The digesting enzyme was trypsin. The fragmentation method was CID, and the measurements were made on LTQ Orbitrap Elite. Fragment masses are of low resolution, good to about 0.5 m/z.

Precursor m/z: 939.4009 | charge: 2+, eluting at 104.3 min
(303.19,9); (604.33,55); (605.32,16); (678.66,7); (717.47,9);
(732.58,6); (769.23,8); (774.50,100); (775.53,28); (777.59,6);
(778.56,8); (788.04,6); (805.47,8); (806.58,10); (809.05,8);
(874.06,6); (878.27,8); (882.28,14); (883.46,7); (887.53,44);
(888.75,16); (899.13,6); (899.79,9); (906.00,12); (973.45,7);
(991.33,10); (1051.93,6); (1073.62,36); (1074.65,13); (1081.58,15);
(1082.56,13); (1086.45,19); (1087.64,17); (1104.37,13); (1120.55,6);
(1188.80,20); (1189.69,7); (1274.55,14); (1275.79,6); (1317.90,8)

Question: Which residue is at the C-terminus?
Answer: Arginine, symbol R.

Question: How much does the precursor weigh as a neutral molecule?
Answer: Mass (neutral) 1876.787 Da, computed as (m/z − 1.00728) × 2.

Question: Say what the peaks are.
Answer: 303.19 is y3; 604.33 is y5; 717.47 is y6; 887.53 is y8; 1073.62 is y9; 1188.80 is y10; 805.47 is b8; 991.33 is b9; 1104.37 is b10; 1274.55 is b12; 973.45 is b9-18; 1086.45 is b10-18; 774.50 is y7 or y13^2; 605.32 is y5 M+1; 1074.65 is y9 M+1; 1087.64 is b10-18 M+1; 1189.69 is y10 M+1

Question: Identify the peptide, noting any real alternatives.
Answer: TGGDDDEDWLGIWDGAR (confidence 99%)

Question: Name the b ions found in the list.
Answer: b8, b9, b10 and b12.

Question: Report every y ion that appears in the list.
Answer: y3, y5, y6, y8, y9 and y10.

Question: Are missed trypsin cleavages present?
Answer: There are none.

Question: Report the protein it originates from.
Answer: Prenylcysteine lyase domain-containing protein (CFC21_026744, A0A9R1N6P8, Triticum aestivum), residues 108 to 124; number of other genes with the same peptide: 1.